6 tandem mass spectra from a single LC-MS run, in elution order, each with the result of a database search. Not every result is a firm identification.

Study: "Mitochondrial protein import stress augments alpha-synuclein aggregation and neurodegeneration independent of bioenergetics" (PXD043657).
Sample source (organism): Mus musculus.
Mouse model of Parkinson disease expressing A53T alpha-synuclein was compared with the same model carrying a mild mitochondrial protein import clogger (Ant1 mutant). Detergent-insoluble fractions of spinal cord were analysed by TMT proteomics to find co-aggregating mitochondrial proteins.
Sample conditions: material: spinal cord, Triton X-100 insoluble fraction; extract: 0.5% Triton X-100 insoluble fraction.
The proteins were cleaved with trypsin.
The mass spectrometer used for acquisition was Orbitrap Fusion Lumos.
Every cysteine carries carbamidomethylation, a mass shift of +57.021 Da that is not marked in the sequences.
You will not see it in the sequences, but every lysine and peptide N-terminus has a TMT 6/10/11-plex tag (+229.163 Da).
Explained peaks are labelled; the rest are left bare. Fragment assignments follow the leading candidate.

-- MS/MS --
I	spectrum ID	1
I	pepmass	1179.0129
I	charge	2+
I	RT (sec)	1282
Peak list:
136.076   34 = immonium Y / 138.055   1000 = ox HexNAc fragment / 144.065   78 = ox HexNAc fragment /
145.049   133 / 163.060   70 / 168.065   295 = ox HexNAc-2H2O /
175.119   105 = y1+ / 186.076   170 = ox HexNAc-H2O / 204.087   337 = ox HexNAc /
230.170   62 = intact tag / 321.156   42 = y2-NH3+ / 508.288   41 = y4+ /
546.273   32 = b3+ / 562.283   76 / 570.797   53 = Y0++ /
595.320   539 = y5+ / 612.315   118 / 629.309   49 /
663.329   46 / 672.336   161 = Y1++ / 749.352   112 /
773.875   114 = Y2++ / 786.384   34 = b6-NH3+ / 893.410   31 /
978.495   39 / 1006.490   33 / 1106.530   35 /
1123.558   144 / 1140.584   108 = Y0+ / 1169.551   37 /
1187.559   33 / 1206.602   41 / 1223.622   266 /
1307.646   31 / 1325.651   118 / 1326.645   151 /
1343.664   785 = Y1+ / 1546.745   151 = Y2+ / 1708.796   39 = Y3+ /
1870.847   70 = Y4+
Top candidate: SN[+1216.4229]DSGIYR
Posterior probability: 0.90
Alternative assignments: none close
Formula: C91[13C]4H154N15[15N]O52; Theoretical neutral mass: 2356.0003 Da; Precursor mass error: +4.7 ppm

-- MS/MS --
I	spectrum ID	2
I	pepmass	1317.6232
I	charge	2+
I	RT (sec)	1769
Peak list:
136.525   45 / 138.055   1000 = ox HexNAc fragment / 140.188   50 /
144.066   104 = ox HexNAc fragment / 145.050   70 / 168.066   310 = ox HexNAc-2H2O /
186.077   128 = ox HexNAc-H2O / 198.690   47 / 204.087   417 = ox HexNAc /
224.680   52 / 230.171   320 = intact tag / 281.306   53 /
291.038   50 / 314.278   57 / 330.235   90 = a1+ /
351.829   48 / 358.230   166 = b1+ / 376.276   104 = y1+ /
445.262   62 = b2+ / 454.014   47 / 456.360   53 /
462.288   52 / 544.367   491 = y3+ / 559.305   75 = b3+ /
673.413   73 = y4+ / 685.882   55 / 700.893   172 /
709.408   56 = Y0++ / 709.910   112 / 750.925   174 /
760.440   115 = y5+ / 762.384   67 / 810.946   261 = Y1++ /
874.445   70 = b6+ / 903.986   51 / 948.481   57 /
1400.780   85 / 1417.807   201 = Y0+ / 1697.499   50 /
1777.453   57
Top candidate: QSN[+1216.4229]VSEPAK
Posterior probability: 0.90
Alternative assignments: none close
Formula: C101[13C]8H182N16[15N]2O55; Theoretical neutral mass: 2633.2207 Da; Precursor mass error: +4.2 ppm

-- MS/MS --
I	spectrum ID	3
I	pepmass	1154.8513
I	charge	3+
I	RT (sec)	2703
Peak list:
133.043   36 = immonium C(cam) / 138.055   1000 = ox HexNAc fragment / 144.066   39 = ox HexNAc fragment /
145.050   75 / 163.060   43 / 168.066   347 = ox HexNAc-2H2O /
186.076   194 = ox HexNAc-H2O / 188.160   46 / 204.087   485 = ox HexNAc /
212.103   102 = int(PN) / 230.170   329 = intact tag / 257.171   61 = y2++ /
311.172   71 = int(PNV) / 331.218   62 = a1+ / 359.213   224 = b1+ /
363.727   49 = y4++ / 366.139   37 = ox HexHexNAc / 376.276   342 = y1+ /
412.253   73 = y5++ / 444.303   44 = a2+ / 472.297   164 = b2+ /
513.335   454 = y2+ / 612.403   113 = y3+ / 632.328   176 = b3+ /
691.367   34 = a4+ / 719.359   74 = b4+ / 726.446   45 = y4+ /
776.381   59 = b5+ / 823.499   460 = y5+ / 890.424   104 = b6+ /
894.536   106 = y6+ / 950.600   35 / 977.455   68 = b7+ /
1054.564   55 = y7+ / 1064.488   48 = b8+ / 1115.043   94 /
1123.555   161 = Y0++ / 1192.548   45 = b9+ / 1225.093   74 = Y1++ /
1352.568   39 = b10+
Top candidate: EICSGN[+1216.4229]SSQCAPNVHK
Posterior probability: 0.90
Alternative assignments: none close
Formula: C132[13C]8H230N28[15N]2O66S2; Theoretical neutral mass: 3461.5214 Da; Precursor mass error: +3.1 ppm

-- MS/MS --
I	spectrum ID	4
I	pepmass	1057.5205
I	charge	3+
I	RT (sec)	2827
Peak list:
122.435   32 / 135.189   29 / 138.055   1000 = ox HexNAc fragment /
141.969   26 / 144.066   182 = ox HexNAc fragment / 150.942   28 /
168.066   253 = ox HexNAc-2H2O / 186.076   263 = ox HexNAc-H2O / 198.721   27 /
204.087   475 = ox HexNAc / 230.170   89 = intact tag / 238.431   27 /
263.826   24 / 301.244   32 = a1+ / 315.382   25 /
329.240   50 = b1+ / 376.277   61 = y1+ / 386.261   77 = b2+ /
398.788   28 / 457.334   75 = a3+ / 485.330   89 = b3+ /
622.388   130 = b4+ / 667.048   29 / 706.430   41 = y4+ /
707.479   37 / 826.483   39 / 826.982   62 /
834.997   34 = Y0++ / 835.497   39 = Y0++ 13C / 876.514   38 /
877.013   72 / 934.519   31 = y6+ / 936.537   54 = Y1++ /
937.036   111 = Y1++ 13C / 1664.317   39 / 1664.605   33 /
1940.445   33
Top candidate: VGVHIN[+1501.5553]NTQTK
Posterior probability: 0.90
Alternative assignments: none close
Formula: C125[13C]8H222N24[15N]2O61; Theoretical neutral mass: 3169.5278 Da; Precursor mass error: +3.7 ppm

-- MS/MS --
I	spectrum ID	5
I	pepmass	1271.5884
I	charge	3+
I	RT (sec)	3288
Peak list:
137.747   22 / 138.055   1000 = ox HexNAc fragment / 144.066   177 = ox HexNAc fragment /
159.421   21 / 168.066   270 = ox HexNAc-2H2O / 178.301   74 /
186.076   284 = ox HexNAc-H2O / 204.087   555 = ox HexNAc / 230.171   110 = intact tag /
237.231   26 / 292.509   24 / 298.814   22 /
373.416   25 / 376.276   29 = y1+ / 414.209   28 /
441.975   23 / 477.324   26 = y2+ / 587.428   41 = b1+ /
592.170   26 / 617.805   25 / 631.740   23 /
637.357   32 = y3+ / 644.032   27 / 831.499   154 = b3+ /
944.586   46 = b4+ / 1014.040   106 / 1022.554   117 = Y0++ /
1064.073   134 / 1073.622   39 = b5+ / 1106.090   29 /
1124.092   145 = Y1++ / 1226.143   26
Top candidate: KEDIEYGNCTK carrying about 1769 Da of N-glycan of unsettled composition
Posterior probability: 0.90
Alternative assignments: none close

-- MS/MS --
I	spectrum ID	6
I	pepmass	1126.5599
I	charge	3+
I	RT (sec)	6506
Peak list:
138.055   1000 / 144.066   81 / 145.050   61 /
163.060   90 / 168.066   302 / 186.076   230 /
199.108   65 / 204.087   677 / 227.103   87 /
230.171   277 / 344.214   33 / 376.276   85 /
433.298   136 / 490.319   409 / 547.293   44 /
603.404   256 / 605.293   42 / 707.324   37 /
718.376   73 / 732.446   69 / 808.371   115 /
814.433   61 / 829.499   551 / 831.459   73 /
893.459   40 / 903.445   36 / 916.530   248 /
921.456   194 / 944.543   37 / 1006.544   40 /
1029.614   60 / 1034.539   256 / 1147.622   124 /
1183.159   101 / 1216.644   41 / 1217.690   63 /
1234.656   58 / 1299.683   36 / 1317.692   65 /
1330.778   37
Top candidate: unknown